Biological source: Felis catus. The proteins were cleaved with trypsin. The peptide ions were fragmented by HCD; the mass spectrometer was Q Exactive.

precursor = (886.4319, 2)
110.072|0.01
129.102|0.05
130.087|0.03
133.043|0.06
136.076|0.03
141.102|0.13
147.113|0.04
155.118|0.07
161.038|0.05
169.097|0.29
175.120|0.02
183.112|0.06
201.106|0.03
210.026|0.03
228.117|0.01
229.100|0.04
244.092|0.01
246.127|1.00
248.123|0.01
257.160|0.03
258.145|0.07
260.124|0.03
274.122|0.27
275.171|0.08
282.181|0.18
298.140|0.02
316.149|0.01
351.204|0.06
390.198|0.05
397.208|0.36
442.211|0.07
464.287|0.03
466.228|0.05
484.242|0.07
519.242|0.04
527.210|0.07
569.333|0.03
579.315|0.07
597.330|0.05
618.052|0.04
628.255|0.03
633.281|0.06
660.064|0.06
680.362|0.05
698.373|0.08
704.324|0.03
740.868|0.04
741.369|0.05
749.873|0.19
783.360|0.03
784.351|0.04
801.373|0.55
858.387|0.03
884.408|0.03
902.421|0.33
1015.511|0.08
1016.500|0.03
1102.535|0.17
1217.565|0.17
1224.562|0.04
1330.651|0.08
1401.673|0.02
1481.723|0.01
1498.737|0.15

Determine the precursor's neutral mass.
1770.849 Da, the result of (m/z minus 1.00728) times 2.

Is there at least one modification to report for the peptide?
Yes. What should be reported: carbamidomethylation on C1.

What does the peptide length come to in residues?
Number of residues: 16.

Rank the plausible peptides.
* C[+57.0215]IPALDSITPANEDQK (0.99)

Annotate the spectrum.
129.10 y1-H2O | 130.09 y1-NH3 | 133.04 a1 | 141.10 int PA-CO | 147.11 y1 | 169.10 int PA | 244.09 int NE | 246.13 a2 | 257.16 y2-H2O | 258.15 y2-NH3 | 274.12 b2 | 275.17 y2 | 282.18 int IPA | 298.14 int LDS-H2O | 316.15 int LDS | 390.20 y3 | 397.21 int PALD | 442.21 b4 | 484.24 int PALDS | 519.24 y4 | 527.21 int PANED | 633.28 y5 | 704.32 y6 | 740.87 y14-H2O++ | 741.37 y14-H2O++ isotope | 749.87 y14++ | 783.36 y7-H2O | 784.35 y7-NH3 | 801.37 y7 | 884.41 y8-H2O | 902.42 y8 | 1015.51 y9 | 1102.54 y10 | 1217.57 y11 | 1330.65 y12 | 1401.67 y13 | 1481.72 y14-NH3 | 1498.74 y14